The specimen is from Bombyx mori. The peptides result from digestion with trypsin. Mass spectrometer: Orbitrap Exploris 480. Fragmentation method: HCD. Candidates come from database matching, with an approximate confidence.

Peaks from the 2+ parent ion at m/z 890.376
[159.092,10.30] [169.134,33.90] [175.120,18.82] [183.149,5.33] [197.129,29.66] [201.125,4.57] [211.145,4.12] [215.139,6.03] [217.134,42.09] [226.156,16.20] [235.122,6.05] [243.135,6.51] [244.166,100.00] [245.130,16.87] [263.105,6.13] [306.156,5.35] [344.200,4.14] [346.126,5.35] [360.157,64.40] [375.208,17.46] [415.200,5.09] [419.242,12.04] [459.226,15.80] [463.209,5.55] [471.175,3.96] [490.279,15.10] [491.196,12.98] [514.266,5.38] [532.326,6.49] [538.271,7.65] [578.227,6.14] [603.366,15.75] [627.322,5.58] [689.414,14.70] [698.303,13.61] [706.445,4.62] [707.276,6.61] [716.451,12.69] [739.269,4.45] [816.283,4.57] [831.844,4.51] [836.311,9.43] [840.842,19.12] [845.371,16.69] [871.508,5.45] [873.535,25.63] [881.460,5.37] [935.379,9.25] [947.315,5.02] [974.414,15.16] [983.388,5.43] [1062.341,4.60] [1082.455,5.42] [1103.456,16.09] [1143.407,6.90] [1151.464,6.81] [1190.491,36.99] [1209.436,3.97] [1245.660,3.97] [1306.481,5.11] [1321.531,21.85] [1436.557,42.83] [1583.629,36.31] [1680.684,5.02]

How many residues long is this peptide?
It has 14 residues.

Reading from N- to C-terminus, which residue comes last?
Lysine (K)

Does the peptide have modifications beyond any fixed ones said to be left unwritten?
Yes, this peptide carries carbamidomethylation on C10.

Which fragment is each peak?
y2 +PK 244.166
y3 +M 375.208
y4 +Y 538.271
y5 +C(cam) 698.303
y6 +F 845.371
y7 +E 974.414
y8 +E 1103.456
y9 +S 1190.491
y10 +M 1321.531
y11 +D 1436.557
y12 +F 1583.629
y13 +P 1680.684
y13++ 840.842
b2 +VP 197.129
b3 +F 344.200
b4 +D 459.226
b8 935.379
b9 +F 1082.455
y2-H2O 226.156
y13-H2O++ 831.844
a2 169.134
internal PF-CO 217.134
internal PF 245.130
internal FD 263.105
internal SEE 346.126
internal PFD 360.157
internal FC(cam)Y 471.175
internal PFDM 491.196
internal PFDMS 578.227
internal PFDMSE 707.276

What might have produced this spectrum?
VPFDMSEEFC(cam)YMPK
Est. probability: 99%

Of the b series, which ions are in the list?
b2, b3, b4, b8 and b9.

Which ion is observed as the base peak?
m/z 244.166 is labelled y2, which refers to the last 2 residues (PK), charge 1+.

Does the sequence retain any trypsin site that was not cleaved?
Zero missed sites.